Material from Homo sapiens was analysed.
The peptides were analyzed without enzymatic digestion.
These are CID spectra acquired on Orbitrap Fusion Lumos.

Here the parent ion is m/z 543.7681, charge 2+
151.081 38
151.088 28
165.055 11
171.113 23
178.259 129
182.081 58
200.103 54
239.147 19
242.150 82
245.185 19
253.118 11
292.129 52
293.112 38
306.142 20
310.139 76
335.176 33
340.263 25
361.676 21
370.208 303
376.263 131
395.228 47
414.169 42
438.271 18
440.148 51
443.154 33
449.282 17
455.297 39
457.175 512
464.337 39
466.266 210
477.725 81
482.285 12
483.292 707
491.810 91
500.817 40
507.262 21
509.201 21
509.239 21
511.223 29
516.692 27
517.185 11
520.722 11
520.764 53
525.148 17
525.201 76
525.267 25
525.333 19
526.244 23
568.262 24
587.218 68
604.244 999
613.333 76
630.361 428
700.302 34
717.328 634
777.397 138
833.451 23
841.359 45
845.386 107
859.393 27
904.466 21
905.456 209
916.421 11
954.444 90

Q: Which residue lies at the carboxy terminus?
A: Tyrosine (Y)

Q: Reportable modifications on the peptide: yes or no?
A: Yes. The peptide carries the following: oxidation on M7.

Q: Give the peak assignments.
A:
182.08	y(1)
310.14	y(2)
457.18	y(3)
604.24	y(4)
717.33	y(5)
845.39	y(6)
916.42	y(7)
171.11	b(2)
242.15	b(3)
370.21	b(4)
483.29	b(5)
630.36	b(6)
777.40	b(7)
905.46	b(8)
292.13	y(2)-H2O
293.11	y(2)-NH3
440.15	y(3)-NH3
587.22	y(4)-NH3
700.30	y(5)-NH3
466.27	b(5)-NH3
613.33	b(6)-NH3
455.30	a(5)
200.10	internal-AQ

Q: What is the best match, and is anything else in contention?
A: GLAQIFM(+15.99)QY - very high, 99%